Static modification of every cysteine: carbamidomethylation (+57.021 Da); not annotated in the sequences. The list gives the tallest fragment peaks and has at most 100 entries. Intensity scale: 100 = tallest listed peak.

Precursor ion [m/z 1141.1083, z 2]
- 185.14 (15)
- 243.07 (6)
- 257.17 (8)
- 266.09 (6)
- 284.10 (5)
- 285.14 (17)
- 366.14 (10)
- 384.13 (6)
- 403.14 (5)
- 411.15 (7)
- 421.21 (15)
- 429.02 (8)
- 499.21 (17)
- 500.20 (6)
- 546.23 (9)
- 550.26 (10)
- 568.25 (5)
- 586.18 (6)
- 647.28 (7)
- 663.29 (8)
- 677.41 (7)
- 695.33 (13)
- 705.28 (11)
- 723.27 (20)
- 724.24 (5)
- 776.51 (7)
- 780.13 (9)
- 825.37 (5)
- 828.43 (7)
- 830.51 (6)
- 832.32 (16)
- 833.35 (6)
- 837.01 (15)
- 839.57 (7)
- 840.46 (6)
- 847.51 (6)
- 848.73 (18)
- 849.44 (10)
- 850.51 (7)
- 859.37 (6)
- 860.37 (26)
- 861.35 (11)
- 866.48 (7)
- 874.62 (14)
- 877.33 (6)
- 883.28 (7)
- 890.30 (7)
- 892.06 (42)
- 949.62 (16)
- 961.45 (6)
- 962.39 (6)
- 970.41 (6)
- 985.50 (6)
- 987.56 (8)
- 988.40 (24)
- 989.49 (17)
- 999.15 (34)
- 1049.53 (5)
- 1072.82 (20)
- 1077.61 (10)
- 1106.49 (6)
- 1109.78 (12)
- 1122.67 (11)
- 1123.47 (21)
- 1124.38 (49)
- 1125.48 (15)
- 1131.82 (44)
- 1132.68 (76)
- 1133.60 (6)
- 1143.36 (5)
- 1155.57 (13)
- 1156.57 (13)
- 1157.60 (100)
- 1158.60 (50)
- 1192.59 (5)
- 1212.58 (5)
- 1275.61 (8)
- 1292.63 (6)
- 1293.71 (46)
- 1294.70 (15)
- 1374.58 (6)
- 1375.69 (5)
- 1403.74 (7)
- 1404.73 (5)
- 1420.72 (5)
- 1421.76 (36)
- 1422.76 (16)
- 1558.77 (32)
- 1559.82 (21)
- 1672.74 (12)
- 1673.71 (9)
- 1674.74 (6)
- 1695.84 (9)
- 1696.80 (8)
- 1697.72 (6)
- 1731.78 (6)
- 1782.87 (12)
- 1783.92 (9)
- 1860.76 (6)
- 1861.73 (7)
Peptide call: HFVDSHHQK(+8)PVNAIIEHVR(+10)
Reliability: 99%
Next best: n/a
Molecular formula: C89[13C]12H155N27[15N]6O27
Theoretical neutral mass: 2280.1995 Da
Matched intensity: 69%
Backbone bonds with an ion: 17 of 18
Measured neutral mass: 2280.202 Da
Assignments:
  1157.60 y10
  1158.60 y10 isotope
  1124.38 b9
  1293.71 y11
  1131.82 p-H2O 2+
  892.06 y15 2+
  1421.76 y12
  999.15 y17 2+
  1558.77 y13
  860.37 b7
  988.40 b8
  1559.82 y13 isotope
  1072.82 y18 2+
  723.27 b6
  848.73 y14 2+
  499.21 b4
  989.49 b8 isotope
  285.14 b2
  949.62 y16 2+
  1422.76 y12 isotope
  832.32 a7
  185.14 y1
  421.21 y3
  1294.70 y11 isotope
  1125.48 b9 isotope
  695.33 a6
  1782.87 y15
  861.35 b7 isotope
  705.28 b6-H2O
  366.14 b3-H2O
  550.26 y4
  1783.92 y15 isotope
  780.13 y13 2+
  1695.84 y14
  257.17 a2
  1696.80 y14 isotope
  663.29 y5
  1403.74 y12-H2O
  647.28 y11 2+
  776.51 y6
  1731.78 b15
  961.45 y8
  847.51 y7
  970.41 b8-H2O
  1292.63 a11
  384.13 b3
  830.51 y7-NH3
  266.09 y2-H2O
  500.20 b4 isotope
  586.18 b5
  1106.49 b9-H2O
  568.25 b5-H2O
  724.24 b6 isotope
  284.10 y2
  403.14 y3-H2O

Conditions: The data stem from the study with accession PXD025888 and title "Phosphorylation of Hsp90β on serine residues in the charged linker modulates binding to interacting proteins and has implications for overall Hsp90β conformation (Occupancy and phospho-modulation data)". Sample source (organism): Homo sapiens. The spectra were recorded on Orbitrap Fusion. Low-resolution MS/MS; allow 0.5 m/z on fragment masses.